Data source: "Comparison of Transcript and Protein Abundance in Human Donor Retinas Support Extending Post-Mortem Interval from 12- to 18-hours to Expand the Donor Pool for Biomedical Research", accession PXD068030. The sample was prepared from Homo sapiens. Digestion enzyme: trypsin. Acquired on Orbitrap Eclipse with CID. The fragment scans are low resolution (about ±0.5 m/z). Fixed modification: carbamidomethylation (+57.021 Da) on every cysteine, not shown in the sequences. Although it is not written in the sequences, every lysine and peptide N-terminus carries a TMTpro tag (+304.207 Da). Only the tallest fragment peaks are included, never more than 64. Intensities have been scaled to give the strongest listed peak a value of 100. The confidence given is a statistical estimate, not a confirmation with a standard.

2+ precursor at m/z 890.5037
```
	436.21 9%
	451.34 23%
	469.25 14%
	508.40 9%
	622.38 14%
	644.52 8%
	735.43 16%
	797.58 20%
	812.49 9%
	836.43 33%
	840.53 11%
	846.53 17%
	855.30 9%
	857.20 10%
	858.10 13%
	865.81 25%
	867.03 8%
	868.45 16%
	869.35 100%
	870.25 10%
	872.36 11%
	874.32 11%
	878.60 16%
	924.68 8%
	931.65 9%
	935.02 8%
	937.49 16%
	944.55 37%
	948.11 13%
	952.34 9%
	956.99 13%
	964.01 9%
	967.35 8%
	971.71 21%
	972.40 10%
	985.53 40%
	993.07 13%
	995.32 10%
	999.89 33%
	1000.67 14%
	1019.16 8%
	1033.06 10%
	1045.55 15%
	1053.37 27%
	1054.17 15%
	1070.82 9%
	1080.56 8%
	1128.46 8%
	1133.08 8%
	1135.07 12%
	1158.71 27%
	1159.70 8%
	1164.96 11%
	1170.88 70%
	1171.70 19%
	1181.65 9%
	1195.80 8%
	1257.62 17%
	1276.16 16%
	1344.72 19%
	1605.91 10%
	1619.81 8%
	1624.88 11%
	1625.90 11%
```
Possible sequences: {"MSVLTPFTPVIDR": "very strong"}
Molecular formula: C75[13C]7H135N17[15N]2O22S; Monoisotopic mass: 1778.9925 Da; Bond coverage: 8 of 12; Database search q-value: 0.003; Organism: Homo sapiens; Observed mass: 1778.993 Da; Termini: one end was not made by the enzyme; Residues the ladder does not order: P6-F7, P9-D12
Interpreted peaks:
mz,ion
944.55,y8
1045.55,y9
1158.71,y10
1257.62,y11
1344.72,y12
436.21,b1
622.38,b3
735.43,b4
836.43,b5
1080.56,b7
1181.65,b8
1605.91,b12
1159.70,y10 M+1